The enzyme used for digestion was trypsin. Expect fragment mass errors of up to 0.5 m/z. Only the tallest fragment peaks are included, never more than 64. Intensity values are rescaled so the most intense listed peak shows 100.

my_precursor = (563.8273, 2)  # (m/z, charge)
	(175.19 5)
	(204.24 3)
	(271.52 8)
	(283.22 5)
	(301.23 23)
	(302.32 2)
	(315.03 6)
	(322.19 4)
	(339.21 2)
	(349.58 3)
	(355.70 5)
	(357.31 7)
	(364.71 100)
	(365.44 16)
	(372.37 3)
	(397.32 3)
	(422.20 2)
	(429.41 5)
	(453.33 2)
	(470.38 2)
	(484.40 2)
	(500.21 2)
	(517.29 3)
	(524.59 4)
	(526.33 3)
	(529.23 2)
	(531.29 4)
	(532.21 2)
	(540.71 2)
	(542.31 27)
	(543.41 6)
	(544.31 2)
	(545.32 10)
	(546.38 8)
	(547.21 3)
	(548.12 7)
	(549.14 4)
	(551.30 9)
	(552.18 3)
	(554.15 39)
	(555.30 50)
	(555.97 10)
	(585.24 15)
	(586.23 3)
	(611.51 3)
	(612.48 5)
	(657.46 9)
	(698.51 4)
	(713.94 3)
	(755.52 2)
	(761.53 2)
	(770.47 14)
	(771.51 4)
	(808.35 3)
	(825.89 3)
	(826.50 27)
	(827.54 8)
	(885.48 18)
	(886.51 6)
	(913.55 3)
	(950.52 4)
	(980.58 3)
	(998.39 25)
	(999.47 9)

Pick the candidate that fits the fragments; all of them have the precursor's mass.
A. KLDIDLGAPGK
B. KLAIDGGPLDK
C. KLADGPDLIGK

A fits best. Matching b and y ions: 19 for A, 7 for B and 8 for C.

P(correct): 0.99
Fragment matches: 826.50 -> b(8), 542.31 -> y(6), 998.39 -> y(10), 301.23 -> y(3), 885.48 -> y(9), 585.24 -> b(5), 770.47 -> y(8), 999.47 -> y(10) M+1, 657.46 -> y(7), 827.54 -> b(8) M+1, 357.31 -> b(3), 886.51 -> y(9) M+1, 543.41 -> y(6) M+1, 283.22 -> y(3)-H2O, 771.51 -> y(8) M+1, 698.51 -> b(6), 586.23 -> b(5) M+1, 204.24 -> y(2), 372.37 -> y(4), 453.33 -> b(4)-NH3, 470.38 -> b(4), 339.21 -> b(3)-H2O, 755.52 -> b(7)